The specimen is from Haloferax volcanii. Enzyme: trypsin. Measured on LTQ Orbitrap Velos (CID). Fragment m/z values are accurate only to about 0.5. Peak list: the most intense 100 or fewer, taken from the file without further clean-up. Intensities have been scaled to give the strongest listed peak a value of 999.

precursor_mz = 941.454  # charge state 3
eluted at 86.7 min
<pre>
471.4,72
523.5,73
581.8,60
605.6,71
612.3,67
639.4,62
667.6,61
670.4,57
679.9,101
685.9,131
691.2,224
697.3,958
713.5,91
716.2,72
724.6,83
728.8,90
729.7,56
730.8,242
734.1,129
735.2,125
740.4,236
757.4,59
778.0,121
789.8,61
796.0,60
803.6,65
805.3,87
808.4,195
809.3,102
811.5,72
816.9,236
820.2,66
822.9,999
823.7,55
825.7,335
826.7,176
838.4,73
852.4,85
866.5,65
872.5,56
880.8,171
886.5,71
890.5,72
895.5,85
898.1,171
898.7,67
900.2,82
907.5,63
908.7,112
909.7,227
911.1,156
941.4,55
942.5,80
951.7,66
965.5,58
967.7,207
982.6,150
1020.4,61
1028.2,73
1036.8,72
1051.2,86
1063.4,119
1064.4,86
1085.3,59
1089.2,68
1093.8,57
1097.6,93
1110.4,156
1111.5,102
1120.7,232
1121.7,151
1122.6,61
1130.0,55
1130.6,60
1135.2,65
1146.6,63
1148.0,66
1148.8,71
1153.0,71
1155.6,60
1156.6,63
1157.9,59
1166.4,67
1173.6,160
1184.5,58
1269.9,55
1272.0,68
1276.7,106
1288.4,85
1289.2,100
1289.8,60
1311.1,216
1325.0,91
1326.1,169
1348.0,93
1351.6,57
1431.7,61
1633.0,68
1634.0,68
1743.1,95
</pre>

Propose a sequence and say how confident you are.
(-17.03)-QMDFNDRGSRPSTAGVGHTGYLVFAR
Conf.: confident, 99%
Also possible: none

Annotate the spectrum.
| m/z | ion |
|---|---|
| 605.6 | y5 |
| 685.9 | b20+++ |
| 697.3 | y20+++ |
| 740.4 | b21+++ |
| 778.0 | b22+++ |
| 822.9 | y23+++ |
| 825.7 | y7 |
| 826.7 | y7 13C |
| 852.4 | b16++ |
| 872.5 | b7-H2O |
| 880.8 | b17++ |
| 890.5 | b7 |
| 908.7 | y8-H2O |
| 1028.2 | b20++ |
| 1120.7 | y10 |
| 1121.7 | y10 13C |
| 1166.4 | b22++ |
| 1173.6 | b10-NH3 |
| 1276.7 | y12 |
| 1289.2 | b24++ |
| 1325.0 | b25++ |
| 1348.0 | y13 or y25-NH3++ |
| 1633.0 | y16 |
| 1634.0 | y16 13C |

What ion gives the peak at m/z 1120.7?
m/z 1120.7: y10, the last 10 residues (GHTGYLVFAR), charge 1+.

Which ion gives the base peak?
m/z 822.9 is due to y23+++, that is, the last 23 residues (FNDRGSRPSTAGVGHTGYLVFAR), charge 3+.

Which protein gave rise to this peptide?
Methyltransferase domain-containing protein (JK351_01380, A0A8T5C6P6), residues 214 to 239 (other genes whose proteins hold it: 1).